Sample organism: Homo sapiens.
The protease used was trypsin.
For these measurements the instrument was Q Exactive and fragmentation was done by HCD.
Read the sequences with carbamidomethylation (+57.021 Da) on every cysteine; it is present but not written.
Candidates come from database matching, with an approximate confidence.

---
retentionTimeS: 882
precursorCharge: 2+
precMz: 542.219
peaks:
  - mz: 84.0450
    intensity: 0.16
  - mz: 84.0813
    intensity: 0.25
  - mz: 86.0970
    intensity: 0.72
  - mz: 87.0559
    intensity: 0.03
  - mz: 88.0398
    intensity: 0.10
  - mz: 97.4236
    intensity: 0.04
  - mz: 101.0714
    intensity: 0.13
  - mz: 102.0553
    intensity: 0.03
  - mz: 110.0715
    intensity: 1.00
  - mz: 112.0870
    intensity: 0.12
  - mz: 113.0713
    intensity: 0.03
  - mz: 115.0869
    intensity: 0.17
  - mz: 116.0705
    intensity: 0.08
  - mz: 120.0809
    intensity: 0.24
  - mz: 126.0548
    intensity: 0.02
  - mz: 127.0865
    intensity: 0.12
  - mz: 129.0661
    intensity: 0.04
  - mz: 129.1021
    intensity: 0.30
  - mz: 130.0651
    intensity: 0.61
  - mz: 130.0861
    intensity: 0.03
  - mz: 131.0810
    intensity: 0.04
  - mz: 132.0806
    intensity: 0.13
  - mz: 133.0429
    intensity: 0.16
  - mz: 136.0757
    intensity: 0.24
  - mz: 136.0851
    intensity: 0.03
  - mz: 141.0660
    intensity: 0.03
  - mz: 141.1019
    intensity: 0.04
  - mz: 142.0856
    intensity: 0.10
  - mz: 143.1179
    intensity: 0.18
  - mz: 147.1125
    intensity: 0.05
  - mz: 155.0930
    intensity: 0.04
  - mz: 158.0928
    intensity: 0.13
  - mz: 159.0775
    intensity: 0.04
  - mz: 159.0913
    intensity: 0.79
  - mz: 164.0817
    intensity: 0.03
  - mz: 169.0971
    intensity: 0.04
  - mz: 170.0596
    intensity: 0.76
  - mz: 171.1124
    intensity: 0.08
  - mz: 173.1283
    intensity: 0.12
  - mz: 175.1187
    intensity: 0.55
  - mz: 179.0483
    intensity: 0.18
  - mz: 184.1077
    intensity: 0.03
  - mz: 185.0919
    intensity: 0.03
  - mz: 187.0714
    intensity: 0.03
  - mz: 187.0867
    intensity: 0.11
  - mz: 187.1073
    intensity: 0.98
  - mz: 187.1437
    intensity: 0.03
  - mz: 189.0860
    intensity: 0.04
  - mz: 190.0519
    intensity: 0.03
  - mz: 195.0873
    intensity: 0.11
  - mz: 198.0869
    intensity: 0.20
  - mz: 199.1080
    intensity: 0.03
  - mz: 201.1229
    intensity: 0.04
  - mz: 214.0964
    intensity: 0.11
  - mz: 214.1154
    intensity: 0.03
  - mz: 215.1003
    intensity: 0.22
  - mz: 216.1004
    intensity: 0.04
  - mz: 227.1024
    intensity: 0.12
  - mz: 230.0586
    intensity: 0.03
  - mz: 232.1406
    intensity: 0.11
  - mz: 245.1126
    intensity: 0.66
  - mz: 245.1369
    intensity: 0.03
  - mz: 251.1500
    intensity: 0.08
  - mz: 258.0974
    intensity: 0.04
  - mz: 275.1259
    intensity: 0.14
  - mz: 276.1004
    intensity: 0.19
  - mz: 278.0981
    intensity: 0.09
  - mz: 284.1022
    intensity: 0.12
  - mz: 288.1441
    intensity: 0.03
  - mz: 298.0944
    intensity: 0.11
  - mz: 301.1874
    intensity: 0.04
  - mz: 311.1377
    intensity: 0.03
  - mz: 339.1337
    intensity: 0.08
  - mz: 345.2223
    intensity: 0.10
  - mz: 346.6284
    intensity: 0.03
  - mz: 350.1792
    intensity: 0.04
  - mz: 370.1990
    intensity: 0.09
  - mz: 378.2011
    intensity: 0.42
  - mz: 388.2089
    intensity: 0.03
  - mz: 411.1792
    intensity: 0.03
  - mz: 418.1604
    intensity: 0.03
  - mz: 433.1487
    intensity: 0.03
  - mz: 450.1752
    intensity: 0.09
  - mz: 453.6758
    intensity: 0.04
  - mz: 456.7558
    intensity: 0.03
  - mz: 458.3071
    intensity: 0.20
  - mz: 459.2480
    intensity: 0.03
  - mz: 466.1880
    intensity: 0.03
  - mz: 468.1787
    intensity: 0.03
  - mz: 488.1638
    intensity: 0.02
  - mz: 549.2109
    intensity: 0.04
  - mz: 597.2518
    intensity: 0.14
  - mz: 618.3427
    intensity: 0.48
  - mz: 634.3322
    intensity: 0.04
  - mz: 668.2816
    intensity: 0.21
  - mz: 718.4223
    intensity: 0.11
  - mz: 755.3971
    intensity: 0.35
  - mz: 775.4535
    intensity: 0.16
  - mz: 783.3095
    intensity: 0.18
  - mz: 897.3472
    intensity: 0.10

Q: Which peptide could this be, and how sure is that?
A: WNDAFCDR, high

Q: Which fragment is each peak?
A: 175.1187 y1, 450.1752 y3, 597.2518 y4, 668.2816 y5, 783.3095 y6, 897.3472 y7, 158.0928 y1-NH3, 433.1487 y3-NH3, 284.1022 b2-NH3, 87.0559 imm. N, 88.0398 imm. D, 112.0870 imm. R-NH3, 120.0809 imm. F, 133.0429 imm. C(cam), 159.0913 imm. W

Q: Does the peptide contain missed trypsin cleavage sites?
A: Missed sites: 0.

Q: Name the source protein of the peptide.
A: Low affinity immunoglobulin epsilon Fc receptor (FCER2, P06734), residues 268 to 275.